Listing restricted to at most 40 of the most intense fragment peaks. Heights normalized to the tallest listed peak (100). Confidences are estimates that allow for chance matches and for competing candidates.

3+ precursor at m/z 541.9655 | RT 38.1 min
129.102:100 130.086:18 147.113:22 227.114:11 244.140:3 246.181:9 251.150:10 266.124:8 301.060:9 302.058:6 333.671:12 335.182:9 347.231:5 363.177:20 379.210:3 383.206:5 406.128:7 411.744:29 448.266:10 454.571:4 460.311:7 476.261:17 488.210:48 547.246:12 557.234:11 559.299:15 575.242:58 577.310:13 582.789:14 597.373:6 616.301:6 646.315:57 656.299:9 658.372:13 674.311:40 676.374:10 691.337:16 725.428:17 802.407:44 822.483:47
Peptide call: SREDSVKPGAHLTVK
Chance of being right: 99%
Mods: none; Elemental formula: C69H118N22O23; Mass error: +0.4 ppm; Bond coverage: 11 of 14; Protein: Heterogeneous nuclear ribonucleoprotein A3 (HNRNPA3, P51991); Protein positions: 112-126; Protein's organism: Homo sapiens; Order not fixed by the main ion series: S1-R2, E3-D4, G9-A10
Ion assignments:
y1-18: 129.102
y1-17: 130.086
y1: 147.113
b2-17: 227.114
b2: 244.140
y2: 246.181
internal-HL: 251.150
internal-GAH: 266.124
y3: 347.231
internal-PGAH: 363.177
internal-GAHL: 379.210
y8^2: 411.744
y4: 460.311
internal-PGAHL: 476.261
b4: 488.210
a5: 547.246
b5-18: 557.234
b5: 575.242
internal-PGAHLT: 577.310
b11^2: 582.789
y5: 597.373
a6: 646.315
b6-18: 656.299
b6: 674.311
y7: 725.428
b7: 802.407
y8: 822.483

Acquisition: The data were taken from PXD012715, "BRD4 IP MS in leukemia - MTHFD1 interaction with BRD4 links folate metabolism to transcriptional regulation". Sample origin: Homo sapiens. Recorded for this sample: material: nuclear extract of leukemia cells; treatment: anti-BRD4 pull-down; extract: BRD4 immunopurification, on-bead digest. Protease: trypsin. Fragment spectra were generated by HCD and measured on Q Exactive.